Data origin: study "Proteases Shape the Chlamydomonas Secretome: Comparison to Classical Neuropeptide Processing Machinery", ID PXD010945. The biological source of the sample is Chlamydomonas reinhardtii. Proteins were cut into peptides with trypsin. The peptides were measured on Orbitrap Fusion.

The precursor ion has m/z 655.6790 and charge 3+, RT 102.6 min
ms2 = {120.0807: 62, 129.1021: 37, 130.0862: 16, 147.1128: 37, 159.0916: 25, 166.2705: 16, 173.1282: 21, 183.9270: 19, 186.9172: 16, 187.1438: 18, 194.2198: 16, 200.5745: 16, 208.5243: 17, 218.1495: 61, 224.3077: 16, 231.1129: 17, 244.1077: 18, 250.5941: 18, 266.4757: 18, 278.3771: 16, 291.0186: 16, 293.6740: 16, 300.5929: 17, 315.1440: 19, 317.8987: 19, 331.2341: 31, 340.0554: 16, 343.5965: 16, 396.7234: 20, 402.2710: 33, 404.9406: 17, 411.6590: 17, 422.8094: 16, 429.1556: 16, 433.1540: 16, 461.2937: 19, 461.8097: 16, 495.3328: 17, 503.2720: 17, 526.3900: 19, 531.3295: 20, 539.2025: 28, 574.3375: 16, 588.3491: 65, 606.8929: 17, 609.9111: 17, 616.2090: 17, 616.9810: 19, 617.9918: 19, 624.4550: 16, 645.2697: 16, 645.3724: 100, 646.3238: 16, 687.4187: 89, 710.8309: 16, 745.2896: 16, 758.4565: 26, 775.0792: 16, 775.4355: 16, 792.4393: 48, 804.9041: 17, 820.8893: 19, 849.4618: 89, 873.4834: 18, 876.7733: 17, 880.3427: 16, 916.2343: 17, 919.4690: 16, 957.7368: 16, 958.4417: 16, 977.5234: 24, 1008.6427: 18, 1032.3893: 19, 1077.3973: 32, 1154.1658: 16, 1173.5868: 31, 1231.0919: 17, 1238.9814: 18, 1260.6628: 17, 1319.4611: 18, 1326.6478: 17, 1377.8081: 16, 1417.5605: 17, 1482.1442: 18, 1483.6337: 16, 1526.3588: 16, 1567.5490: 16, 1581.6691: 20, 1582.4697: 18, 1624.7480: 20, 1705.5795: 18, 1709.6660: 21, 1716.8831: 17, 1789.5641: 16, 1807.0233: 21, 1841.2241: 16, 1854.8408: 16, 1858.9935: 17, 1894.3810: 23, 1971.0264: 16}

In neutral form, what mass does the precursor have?
1964.015 Da, where the mass equals 3 times (m/z − 1.00728).

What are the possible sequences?
KAFIAGVADDQGFGWAIAK
Assignment confidence: 0.99

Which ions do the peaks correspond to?
120.0807 immonium F
129.1021 y1-H2O
130.0862 y1-NH3
147.1128 y1
159.0916 immonium W
218.1495 y2
315.1440 int. GWA
331.2341 y3
396.7234 y7++
402.2710 y4
531.3295 b5
588.3491 b6
645.3724 y6
687.4187 b7
758.4565 b8
792.4393 y7
849.4618 y8
873.4834 b9
977.5234 y9
1173.5868 b12